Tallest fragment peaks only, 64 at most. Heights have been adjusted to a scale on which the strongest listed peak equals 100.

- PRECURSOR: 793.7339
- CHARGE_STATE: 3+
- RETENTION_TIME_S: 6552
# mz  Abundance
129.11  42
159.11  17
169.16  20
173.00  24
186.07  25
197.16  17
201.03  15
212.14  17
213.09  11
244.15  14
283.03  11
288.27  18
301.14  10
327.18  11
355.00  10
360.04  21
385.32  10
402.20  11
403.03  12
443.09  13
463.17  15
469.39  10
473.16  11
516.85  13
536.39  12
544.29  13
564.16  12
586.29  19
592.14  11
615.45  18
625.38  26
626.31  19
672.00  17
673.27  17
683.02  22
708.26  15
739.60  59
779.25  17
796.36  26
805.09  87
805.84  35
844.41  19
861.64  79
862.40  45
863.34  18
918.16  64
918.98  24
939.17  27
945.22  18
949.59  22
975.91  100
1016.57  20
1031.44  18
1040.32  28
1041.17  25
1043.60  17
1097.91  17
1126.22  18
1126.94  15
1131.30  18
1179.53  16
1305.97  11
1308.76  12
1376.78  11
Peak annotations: y10(2+) at 625.38 | y11(2+) at 683.02 | y13(2+) at 805.09 | y14(2+) at 861.64 | y15(2+) at 918.16 | y16(2+) at 975.91 | y17(2+) at 1040.32 | y18(2+) at 1097.91 | y19(2+) at 1126.22 | b2 at 129.11 | b3 at 186.07 | b4 at 301.14 | y2-18 at 244.15 | b4-18 at 283.03 | a5 at 402.20 | y12(2+) or b14(2+) at 739.60
Leading candidate: GAGDEDLLMLDIYAIEELRSR
ID confidence: confident
Formula: C102H167N27O36S
Calculated mass: 2378.1788 Da
Matched intensity: 42%
Cleavages seen: 9 of 20
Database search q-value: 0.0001

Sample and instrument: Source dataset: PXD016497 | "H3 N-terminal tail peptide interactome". The origin of the sample is Xenopus laevis. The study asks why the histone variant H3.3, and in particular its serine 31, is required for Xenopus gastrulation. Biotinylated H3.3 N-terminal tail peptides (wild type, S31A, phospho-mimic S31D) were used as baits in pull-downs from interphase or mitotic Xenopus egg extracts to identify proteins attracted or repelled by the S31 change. Peptides were produced with trypsin as the protease. Setup: Orbitrap Fusion, HCD. The fragment scans are low resolution (about ±0.5 m/z).